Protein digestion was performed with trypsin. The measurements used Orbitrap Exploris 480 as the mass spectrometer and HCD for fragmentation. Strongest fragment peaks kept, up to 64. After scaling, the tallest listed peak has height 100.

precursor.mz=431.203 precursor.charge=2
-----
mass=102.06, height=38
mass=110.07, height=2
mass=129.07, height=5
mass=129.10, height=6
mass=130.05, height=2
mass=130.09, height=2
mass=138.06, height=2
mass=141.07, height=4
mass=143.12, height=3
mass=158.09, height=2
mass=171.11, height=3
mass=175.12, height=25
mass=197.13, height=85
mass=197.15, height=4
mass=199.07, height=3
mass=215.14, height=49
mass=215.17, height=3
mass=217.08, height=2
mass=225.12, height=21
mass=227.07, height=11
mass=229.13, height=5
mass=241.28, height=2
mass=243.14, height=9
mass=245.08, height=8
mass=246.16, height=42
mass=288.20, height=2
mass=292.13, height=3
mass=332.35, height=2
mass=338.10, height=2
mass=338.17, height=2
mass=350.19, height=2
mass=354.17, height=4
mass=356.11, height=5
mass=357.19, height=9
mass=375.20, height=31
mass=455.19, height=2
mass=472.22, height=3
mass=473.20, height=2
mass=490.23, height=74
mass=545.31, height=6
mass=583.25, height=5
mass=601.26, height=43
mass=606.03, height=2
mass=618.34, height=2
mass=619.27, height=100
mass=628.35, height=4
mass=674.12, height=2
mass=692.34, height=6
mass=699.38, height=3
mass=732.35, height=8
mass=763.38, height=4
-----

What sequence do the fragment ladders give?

The precursor sits at m/z 431.203 with charge 2+, so the neutral mass is 860.391 Da.

y ladder, read from the C-terminal end, beginning with water plus a proton (19.018):
y1 175.12: +156.10 = R
y2 246.16: +71.04 = A
y3 375.20: +129.04 = E
y4 490.23: +115.03 = D
y5 619.27: +129.04 = E
y6 732.35: +113.08 = L/I
Spacing between the final y ion and MH+: 129.05 = E

Record: peptide ELEDEAR, matched; mass 860.388 Da, calculated. The masses do not tell L from I, so that choice is not read from the ladders.

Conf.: high, 99%
Peaks accounted for: y1+ +R (175.12), y2+ +A (246.16), y3+ +E (375.20), y4+ +D (490.23), y5+ +E (619.27), y6+ +L (732.35), b2+ +EL (243.14), y1-NH3+ (158.09), y2-NH3+ (229.13), y3-H2O+ (357.19), y4-H2O+ (472.22), y4-NH3+ (473.20), y5-H2O+ (601.26), b2-H2O+ (225.12), b3-H2O+ (354.17), a1+ (102.06), a2+ (215.14), int. ED-CO (217.08), int. ED-H2O (227.07), int. ED (245.08)